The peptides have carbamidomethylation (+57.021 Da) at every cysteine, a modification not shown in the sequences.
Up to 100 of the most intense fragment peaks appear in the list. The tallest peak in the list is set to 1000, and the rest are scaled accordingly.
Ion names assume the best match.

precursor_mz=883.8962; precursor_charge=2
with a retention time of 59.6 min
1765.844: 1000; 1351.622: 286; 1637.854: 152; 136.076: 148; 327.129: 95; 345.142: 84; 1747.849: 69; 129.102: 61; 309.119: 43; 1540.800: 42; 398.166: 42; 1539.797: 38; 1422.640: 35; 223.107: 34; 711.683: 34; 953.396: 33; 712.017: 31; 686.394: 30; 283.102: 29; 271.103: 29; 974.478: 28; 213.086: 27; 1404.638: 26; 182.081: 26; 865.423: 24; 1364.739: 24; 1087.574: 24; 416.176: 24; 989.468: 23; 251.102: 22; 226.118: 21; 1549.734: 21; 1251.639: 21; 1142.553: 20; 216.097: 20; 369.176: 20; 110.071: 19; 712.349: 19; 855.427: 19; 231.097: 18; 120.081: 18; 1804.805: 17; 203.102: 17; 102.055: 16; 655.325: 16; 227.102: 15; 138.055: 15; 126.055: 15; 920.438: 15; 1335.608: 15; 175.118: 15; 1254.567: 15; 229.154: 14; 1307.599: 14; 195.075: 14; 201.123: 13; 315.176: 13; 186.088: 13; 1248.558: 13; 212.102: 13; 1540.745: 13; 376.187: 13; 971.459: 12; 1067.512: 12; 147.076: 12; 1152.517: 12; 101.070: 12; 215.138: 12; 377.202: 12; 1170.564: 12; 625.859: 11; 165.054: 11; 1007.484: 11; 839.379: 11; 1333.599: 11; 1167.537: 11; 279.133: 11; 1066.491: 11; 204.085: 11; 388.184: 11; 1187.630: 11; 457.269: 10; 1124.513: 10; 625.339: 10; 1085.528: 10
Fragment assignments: y1 +Y at 182.081, y7 at 953.396, y8 +I at 1066.491, y9 +T at 1167.537, y10 +S at 1254.567, y11 +P at 1351.622, b2 +ET at 231.097, b3 +N at 345.142, b4 +A at 416.176, b10 at 1085.528, b12 +YS at 1335.608, b13 +S at 1422.640, y11-H2O at 1333.599, b2-H2O at 213.086, b3-H2O at 327.129, b4-H2O at 398.166, b10-H2O at 1067.512, b13-H2O at 1404.638, a1 at 102.055, a2 at 203.102, a4 at 388.184, Y immonium at 136.076
Best hit: ETNAPSTIRDYSSYY [99%]
PTMs: none; Monoisotopic mass: 1765.7795 Da; Mass error: -0.9 ppm; Bond coverage: 11 of 14; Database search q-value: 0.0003; Source protein: Keratin, type I cytoskeletal 20 (Krt20, Q9D312); Residues the ladder does not order: E1-T2, R9-D10, Y11-S12

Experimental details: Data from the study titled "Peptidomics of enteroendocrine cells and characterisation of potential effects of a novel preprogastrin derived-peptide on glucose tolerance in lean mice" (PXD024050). The sample is from Mus musculus. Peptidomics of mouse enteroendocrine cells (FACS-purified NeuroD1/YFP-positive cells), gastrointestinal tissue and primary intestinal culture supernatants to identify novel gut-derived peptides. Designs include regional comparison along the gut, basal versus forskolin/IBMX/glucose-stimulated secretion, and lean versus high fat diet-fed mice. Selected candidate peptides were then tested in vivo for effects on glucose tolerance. The spectra come from peptides that were not subjected to protease digestion. Measured on Q Exactive.